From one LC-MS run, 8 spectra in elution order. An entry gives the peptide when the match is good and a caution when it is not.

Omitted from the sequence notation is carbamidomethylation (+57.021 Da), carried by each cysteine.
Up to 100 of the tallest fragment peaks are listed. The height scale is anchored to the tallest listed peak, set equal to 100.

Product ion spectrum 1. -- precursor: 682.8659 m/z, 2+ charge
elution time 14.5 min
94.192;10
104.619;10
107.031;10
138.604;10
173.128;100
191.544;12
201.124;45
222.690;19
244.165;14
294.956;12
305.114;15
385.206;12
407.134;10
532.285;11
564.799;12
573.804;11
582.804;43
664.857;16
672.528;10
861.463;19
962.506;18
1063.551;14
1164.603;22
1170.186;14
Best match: SITTTTTTGEKPK
Posterior probability: 0.90
Mods: none | Bond coverage: 5 of 12 | Source protein: H15 domain-containing protein (PSYICH_LOCUS8053, A0A9P0CQA8) | Position in protein: 144-156 | Organism: Psylliodes chrysocephalus | Precursor neutral mass: 1363.717 Da | Order not shown by the fragments: S1-I2, T6-K11, P12-K13
Annotated peaks: [(244.17, "y2"), (861.46, "y8"), (962.51, "y9"), (1063.55, "y10"), (532.29, "y10 2+"), (1164.60, "y11"), (582.80, "y11 2+"), (201.12, "b2"), (573.80, "y11-H2O 2+"), (385.21, "b4-H2O"), (173.13, "a2")]

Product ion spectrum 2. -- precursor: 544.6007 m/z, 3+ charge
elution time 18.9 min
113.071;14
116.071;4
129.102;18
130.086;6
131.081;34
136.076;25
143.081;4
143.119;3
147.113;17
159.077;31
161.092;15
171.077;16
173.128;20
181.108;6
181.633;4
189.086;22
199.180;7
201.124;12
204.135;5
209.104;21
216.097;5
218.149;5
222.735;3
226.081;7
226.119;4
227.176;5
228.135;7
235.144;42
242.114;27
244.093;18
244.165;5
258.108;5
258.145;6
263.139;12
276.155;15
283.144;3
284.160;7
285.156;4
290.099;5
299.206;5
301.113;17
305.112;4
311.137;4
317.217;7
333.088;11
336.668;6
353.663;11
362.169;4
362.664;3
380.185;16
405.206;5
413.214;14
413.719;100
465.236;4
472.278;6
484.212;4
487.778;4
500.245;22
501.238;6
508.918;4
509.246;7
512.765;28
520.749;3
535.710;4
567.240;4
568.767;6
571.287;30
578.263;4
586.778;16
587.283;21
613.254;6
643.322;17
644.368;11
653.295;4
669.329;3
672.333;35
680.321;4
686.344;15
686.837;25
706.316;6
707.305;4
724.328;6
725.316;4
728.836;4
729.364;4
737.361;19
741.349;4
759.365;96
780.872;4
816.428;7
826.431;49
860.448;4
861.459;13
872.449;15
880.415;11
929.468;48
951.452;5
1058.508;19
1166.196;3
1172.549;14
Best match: ASTSLNEGLSTASHEK
Posterior probability: 0.99
Mods: none | Bond coverage: 15 of 15 | Source protein: Very long-chain specific acyl-CoA dehydrogenase, mitochondrial (PSYICH_LOCUS4411, A0A9P0CMP5) | Position in protein: 561-576 | Organism: Psylliodes chrysocephalus | Precursor neutral mass: 1630.780 Da | Order not shown by the fragments: none
Annotated peaks: [(147.11, "y1"), (276.16, "y2"), (413.21, "y3"), (500.25, "y4"), (571.29, "y5"), (672.33, "y6"), (336.67, "y6 2+"), (759.37, "y7"), (380.19, "y7 2+"), (872.45, "y8"), (929.47, "y9"), (465.24, "y9 2+"), (1058.51, "y10"), (1172.55, "y11"), (586.78, "y11 2+"), (643.32, "y12 2+"), (686.84, "y13 2+"), (737.36, "y14 2+"), (780.87, "y15 2+"), (159.08, "b2"), (129.10, "y1-H2O"), (130.09, "y1-NH3"), (258.15, "y2-H2O"), (741.35, "y7-H2O"), (520.75, "y10-H2O 2+"), (578.26, "y11-NH3 2+"), (242.11, "b3-H2O"), (131.08, "a2"), (161.09, "int(ST-CO)"), (171.08, "int(ST-H2O)"), (173.13, "int(SL-CO)"), (189.09, "int(ST)"), (201.12, "int(SL)"), (216.10, "int(NE-CO)"), (226.08, "int(NE-H2O)"), (228.14, "int(LN)"), (244.09, "int(NE)"), (301.11, "int(NEG)"), (587.28, "y11 2+ isotope")]

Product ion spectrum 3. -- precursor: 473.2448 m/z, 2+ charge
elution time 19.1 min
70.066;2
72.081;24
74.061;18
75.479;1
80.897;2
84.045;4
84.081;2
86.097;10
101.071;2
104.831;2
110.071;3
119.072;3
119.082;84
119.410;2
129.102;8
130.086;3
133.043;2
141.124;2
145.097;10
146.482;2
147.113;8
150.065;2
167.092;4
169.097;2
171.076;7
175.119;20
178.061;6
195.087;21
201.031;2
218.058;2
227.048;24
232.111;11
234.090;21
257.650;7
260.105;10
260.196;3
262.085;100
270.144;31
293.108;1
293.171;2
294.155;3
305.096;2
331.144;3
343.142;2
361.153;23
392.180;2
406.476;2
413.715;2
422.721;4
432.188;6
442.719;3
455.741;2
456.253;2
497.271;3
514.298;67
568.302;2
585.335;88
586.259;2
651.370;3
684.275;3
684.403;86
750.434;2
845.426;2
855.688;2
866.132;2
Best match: TCVAPIER
Posterior probability: 0.99
Mods: only the fixed ones | Bond coverage: 5 of 7 | Source protein: ADP/ATP translocase (PSYICH_LOCUS1589, A0A9P0G7R3) | Position in protein: 25-32 | Organism: Psylliodes chrysocephalus | Precursor neutral mass: 944.475 Da | Order not shown by the fragments: P5-E7
Annotated peaks: [(175.12, "y1"), (514.30, "y4"), (257.65, "y4 2+"), (585.34, "y5"), (293.17, "y5 2+"), (684.40, "y6"), (422.72, "y7 2+"), (262.09, "b2"), (361.15, "b3"), (432.19, "b4"), (497.27, "y4-NH3"), (413.72, "y7-H2O 2+"), (343.14, "b3-H2O"), (74.06, "a1"), (234.09, "a2"), (169.10, "int(AP)"), (232.11, "int(CV-CO)"), (260.11, "int(CV)"), (331.14, "int(CVA)"), (70.07, "Imm-P"), (72.08, "Imm-V"), (84.05, "Imm-E-H2O"), (86.10, "Imm-L/I"), (133.04, "Imm-C(cam)")]

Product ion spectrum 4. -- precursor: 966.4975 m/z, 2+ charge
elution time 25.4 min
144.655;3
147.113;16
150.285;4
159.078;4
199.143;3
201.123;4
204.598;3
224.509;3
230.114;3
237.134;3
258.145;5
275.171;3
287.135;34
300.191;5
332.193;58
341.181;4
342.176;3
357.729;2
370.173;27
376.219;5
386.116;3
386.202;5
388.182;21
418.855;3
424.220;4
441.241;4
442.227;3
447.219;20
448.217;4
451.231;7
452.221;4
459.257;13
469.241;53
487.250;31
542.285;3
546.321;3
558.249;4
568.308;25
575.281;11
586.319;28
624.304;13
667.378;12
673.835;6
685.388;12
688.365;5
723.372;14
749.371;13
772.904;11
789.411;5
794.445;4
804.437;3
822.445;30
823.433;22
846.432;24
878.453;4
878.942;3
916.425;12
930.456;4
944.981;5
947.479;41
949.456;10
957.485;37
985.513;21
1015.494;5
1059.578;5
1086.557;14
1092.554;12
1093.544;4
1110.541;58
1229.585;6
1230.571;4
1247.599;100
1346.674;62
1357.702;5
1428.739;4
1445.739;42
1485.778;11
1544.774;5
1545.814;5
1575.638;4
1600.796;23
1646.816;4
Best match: TGQTVVVHYTGTLQDGQK
Posterior probability: 0.99
Mods: none | Bond coverage: 16 of 17 | Source protein: peptidylprolyl isomerase (PSYICH_LOCUS14535, A0A9P0DBT2) | Position in protein: 19-36 | Organism: Psylliodes chrysocephalus | Precursor neutral mass: 1930.980 Da | Order not shown by the fragments: T1-G2
Annotated peaks: [(147.11, "y1"), (275.17, "y2"), (332.19, "y3"), (447.22, "y4"), (575.28, "y5"), (688.37, "y6"), (789.41, "y7"), (846.43, "y8"), (947.48, "y9"), (1110.54, "y10"), (1247.60, "y11"), (624.30, "y11 2+"), (1346.67, "y12"), (673.84, "y12 2+"), (1445.74, "y13"), (723.37, "y13 2+"), (772.90, "y14 2+"), (823.43, "y15 2+"), (159.08, "b2"), (287.14, "b3"), (388.18, "b4"), (487.25, "b5"), (586.32, "b6"), (685.39, "b7"), (822.45, "b8"), (985.51, "b9"), (1086.56, "b10"), (1357.70, "b13"), (1485.78, "b14"), (1600.80, "b15"), (258.15, "y2-NH3"), (558.25, "y5-NH3"), (930.46, "y9-NH3"), (1229.59, "y11-H2O"), (1230.57, "y11-NH3"), (878.45, "y16-H2O 2+"), (878.94, "y16-NH3 2+"), (370.17, "b4-H2O"), (469.24, "b5-H2O"), (568.31, "b6-H2O"), (667.38, "b7-H2O"), (804.44, "b8-H2O"), (459.26, "a5"), (957.49, "precursor-H2O 2+"), (199.14, "int(VV)"), (201.12, "int(TV)"), (230.11, "int(QT)"), (237.13, "int(VH)"), (300.19, "int(TVV)"), (386.20, "int(GQTV)")]

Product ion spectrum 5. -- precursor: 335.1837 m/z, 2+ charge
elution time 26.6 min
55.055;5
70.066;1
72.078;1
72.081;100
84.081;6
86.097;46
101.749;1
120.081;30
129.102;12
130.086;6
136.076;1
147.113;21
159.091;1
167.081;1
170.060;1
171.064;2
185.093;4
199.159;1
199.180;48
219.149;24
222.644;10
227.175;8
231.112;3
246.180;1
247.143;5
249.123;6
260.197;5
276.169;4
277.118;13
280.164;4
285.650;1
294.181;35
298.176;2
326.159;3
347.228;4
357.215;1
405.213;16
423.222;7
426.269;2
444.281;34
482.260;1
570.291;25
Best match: unknown
Precursor neutral mass: 668.353 Da

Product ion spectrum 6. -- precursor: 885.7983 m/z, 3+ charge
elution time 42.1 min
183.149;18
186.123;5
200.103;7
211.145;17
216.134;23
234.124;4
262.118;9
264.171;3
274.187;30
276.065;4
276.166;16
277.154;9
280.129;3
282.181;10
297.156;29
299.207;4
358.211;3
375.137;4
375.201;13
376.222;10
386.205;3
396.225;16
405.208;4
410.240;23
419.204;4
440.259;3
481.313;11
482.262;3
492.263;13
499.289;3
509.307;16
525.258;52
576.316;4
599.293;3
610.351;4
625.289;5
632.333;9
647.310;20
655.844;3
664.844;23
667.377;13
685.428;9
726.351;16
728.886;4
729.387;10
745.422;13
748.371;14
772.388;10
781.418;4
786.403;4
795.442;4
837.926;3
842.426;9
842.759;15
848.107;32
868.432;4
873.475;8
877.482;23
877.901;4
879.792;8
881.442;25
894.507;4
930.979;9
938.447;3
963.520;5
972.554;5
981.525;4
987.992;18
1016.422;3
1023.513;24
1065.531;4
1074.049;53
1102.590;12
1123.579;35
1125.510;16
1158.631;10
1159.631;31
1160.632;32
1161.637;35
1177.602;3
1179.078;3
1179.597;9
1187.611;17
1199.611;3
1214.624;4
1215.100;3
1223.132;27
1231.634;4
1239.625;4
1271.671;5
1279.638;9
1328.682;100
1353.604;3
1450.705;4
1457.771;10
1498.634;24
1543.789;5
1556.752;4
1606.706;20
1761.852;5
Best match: LPAQVTANVSMSKPETQQLNLETR
Posterior probability: 0.99
Mods: none | Bond coverage: 20 of 23 | Source protein: Eukaryotic translation initiation factor 3 subunit A (PSYICH_LOCUS3804, A0A9P0CN51) | Position in protein: 213-236 | Organism: Psylliodes chrysocephalus | Precursor neutral mass: 2654.373 Da | Order not shown by the fragments: T16-Q17, N20-L21, T23-R24
Annotated peaks: [(276.17, "y2"), (405.21, "y3"), (632.33, "y5"), (745.42, "y6"), (873.48, "y7"), (1102.59, "y9"), (1231.63, "y10"), (1328.68, "y11"), (664.84, "y11 2+"), (728.89, "y12 2+"), (1543.79, "y13"), (837.93, "y14 2+"), (1761.85, "y15"), (881.44, "y15 2+"), (930.98, "y16 2+"), (987.99, "y17 2+"), (1023.51, "y18 2+"), (1074.05, "y19 2+"), (1123.58, "y20 2+"), (1187.61, "y21 2+"), (1223.13, "y22 2+"), (1271.67, "y23 2+"), (848.11, "y23 3+"), (211.15, "b2"), (282.18, "b3"), (410.24, "b4"), (509.31, "b5"), (610.35, "b6"), (795.44, "b8"), (894.51, "b9"), (981.53, "b10"), (1199.61, "b12"), (492.26, "y8-H2O 2+"), (1214.62, "y10-NH3"), (1065.53, "y19-NH3 2+"), (1179.08, "y21-NH3 2+"), (264.17, "b3-H2O"), (877.48, "b9-NH3"), (963.52, "b10-H2O"), (655.84, "b13-NH3 2+"), (183.15, "a2"), (481.31, "a5"), (879.79, "precursor-H2O 3+"), (200.10, "int(AQ)"), (216.13, "int(SK)"), (297.16, "int(PAQ)"), (386.21, "int(VTAN)"), (396.23, "int(PAQV)")]

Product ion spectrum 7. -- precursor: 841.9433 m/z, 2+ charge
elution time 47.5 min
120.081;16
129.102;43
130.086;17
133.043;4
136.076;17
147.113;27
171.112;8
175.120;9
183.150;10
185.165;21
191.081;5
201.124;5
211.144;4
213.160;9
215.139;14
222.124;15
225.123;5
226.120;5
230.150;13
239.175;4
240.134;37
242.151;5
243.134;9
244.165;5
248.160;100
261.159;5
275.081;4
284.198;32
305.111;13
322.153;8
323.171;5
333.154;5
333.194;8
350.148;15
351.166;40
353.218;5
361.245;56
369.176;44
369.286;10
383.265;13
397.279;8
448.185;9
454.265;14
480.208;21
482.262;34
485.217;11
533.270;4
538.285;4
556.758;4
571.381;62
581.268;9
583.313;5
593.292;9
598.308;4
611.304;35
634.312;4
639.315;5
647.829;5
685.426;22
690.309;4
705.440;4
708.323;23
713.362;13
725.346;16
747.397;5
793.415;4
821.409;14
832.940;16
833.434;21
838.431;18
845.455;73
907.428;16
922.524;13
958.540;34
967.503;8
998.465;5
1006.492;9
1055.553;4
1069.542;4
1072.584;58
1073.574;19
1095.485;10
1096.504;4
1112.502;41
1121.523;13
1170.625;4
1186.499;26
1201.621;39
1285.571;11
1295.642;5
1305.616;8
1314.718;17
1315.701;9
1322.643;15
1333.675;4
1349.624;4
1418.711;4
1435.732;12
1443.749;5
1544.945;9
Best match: [Gln->pyro-Glu]-QKELENICNPIITK
Posterior probability: 0.99
Mods: cyclisation to pyroglutamate on the N-terminus | Bond coverage: 11 of 13 | Source protein: Heat shock 70 kDa protein cognate 4 (PSYICH_LOCUS11085, A0A9P0D3D0) | Position in protein: 597-610 | Organism: Psylliodes chrysocephalus | Precursor neutral mass: 1681.872 Da | Order not shown by the fragments: Q1-K2, P10-I11
Annotated peaks: [(147.11, "y1"), (248.16, "y2"), (361.25, "y3"), (571.38, "y5"), (685.43, "y6"), (845.46, "y7"), (958.54, "y8"), (1072.58, "y9"), (1201.62, "y10"), (1314.72, "y11"), (1443.75, "y12"), (240.13, "b2"), (369.18, "b3"), (482.26, "b4"), (611.30, "b5"), (725.35, "b6"), (838.43, "b7"), (998.47, "b8"), (1112.50, "b9"), (556.76, "b9 2+"), (1322.64, "b11"), (1435.73, "b12"), (129.10, "y1-H2O"), (130.09, "y1-NH3"), (230.15, "y2-H2O"), (1055.55, "y9-NH3"), (222.12, "b2-H2O"), (351.17, "b3-H2O"), (593.29, "b5-H2O"), (708.32, "b6-NH3"), (821.41, "b7-NH3"), (1095.49, "b9-NH3"), (1305.62, "b11-NH3"), (1418.71, "b12-NH3"), (454.27, "a4"), (583.31, "a5"), (832.94, "precursor-H2O 2+"), (833.43, "precursor-NH3 2+"), (183.15, "int(PI-CO)"), (211.14, "int(PI)"), (215.14, "int(IT)"), (225.12, "int(EL-H2O)"), (243.13, "int(EL)"), (275.08, "int(CN)"), (485.22, "int(ICNP)"), (133.04, "Imm-C(cam)")]

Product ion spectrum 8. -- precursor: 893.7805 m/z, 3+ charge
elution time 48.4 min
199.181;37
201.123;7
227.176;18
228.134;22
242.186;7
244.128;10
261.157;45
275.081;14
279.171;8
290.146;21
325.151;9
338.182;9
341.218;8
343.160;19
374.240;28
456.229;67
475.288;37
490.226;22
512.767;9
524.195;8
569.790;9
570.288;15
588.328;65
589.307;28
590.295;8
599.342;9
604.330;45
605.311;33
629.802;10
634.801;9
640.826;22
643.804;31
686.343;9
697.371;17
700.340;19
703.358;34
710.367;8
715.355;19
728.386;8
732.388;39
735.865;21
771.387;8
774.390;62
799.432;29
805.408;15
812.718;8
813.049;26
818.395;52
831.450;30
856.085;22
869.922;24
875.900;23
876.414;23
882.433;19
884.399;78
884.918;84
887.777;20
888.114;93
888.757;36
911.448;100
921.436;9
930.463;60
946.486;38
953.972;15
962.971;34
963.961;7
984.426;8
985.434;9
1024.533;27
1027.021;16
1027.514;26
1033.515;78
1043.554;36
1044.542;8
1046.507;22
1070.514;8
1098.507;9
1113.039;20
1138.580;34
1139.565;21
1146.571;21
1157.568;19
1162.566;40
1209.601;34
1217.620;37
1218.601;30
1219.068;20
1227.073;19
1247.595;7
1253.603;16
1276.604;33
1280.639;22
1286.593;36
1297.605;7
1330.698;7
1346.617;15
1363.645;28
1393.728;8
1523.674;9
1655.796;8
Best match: LLNNGDKWESEIAANIHADHLYR
Posterior probability: 0.99
Mods: none | Bond coverage: 19 of 22 | Source protein: 4Fe-4S ferredoxin-type domain-containing protein (PSYICH_LOCUS15311, A0A9P0DAB7) | Position in protein: 191-213 | Organism: Psylliodes chrysocephalus | Precursor neutral mass: 2678.320 Da | Order not shown by the fragments: G5-D6, H20-L21, Y22-R23
Annotated peaks: [(338.18, "y2"), (588.33, "y4"), (703.36, "y5"), (774.39, "y6"), (911.45, "y7"), (456.23, "y7 2+"), (1024.53, "y8"), (512.77, "y8 2+"), (1138.58, "y9"), (569.79, "y9 2+"), (1209.60, "y10"), (605.31, "y10 2+"), (1280.64, "y11"), (640.83, "y11 2+"), (1393.73, "y12"), (697.37, "y12 2+"), (805.41, "y14 2+"), (869.92, "y15 2+"), (962.97, "y16 2+"), (1027.02, "y17 2+"), (1113.04, "y19 2+"), (1227.07, "y21 2+"), (818.40, "y21 3+"), (856.09, "y22 3+"), (227.18, "b2"), (341.22, "b3"), (1070.51, "b9"), (1157.57, "b10"), (1286.59, "b11"), (643.80, "b11 2+"), (700.34, "b12 2+"), (735.87, "b13 2+"), (771.39, "b14 2+"), (1655.80, "b15"), (1046.51, "b19 2+"), (953.97, "y16-H2O 2+"), (1139.57, "b10-H2O"), (570.29, "b10-H2O 2+"), (634.80, "b11-H2O 2+"), (1162.57, "b21-H2O 2+"), (199.18, "a2"), (887.78, "precursor-H2O 3+"), (888.11, "precursor-NH3 3+"), (228.13, "int(LN)"), (244.13, "int(DK)"), (1027.51, "y17 2+ isotope")]
Likely interfering peptide: LKDLEEAMLNCSNESDVQETLNK, charge 3, m/z 894.08; its peaks: b2 242.19, y2 261.16, y3 374.24, y4 475.29, b5 599.34, y5 604.33, b6 728.39, y6 732.39, b8 930.46, y8 946.49, y9 1033.52, y11 1276.60, y13 1523.67

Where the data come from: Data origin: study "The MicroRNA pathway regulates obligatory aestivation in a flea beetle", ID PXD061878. The sample originates from Psylliodes chrysocephalus. Conditions of this sample: material: whole body, adult females (pool of 4). Digestion enzyme: trypsin. The spectra come from Q Exactive, and fragmentation was by HCD.